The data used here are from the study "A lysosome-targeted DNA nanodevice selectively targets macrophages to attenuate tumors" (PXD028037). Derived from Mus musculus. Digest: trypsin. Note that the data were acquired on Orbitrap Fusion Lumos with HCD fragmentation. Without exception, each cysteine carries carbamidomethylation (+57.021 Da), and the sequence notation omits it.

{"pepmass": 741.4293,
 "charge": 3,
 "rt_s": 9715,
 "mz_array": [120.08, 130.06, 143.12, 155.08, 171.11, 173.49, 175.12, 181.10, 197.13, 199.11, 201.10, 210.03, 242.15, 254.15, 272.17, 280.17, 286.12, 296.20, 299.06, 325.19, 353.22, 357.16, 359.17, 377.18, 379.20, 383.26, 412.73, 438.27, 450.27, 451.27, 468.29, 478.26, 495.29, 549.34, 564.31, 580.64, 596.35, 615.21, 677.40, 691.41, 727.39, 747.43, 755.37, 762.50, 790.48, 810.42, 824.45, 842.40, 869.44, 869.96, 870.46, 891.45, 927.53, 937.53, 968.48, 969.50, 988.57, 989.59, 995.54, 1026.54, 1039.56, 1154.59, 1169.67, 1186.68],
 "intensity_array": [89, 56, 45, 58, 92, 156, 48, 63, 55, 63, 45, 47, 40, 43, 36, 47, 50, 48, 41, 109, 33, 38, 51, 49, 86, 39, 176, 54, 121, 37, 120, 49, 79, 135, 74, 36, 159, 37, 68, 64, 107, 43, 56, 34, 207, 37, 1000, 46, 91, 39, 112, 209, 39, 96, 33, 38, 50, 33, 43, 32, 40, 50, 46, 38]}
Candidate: VAAPVGPVVPTPTVLPMGAPVPR
Estimated confidence: 0.99
Modifications: none
Monoisotopic mass: 2221.2657 Da
Error: +0.2 ppm
Explained intensity: 61%
Cleavages seen: 15 of 22
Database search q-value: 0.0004
Protein's organism: Mus musculus
Neutral mass: 2221.266 Da
Order not fixed by the main ion series: V1-A2, P4-V5, P7-V8, P10-T11, P12-T13, G18-A19, P20-V21
Peak identities: 143.12: a2, 155.08: int GP, 171.11: b2, 175.12: y1, 181.10: int PT-H2O, 197.13: int PV, 199.11: int PT, 242.15: b3, 254.15: int PVG, 272.17: y2, 286.12: int PMG, 296.20: int PVV, 325.19: int APVG, 357.16: int PMGA, 412.73: y8 2+, 438.27: b5, 450.27: int PVGPV, 451.27: y4-NH3, 468.29: y4, 495.29: b6, 549.34: int PVGPVV, 596.35: y6, 691.41: b8, 727.39: y7, 790.48: b9, 824.45: y8, 937.53: y9, 988.57: b11, 1186.68: b13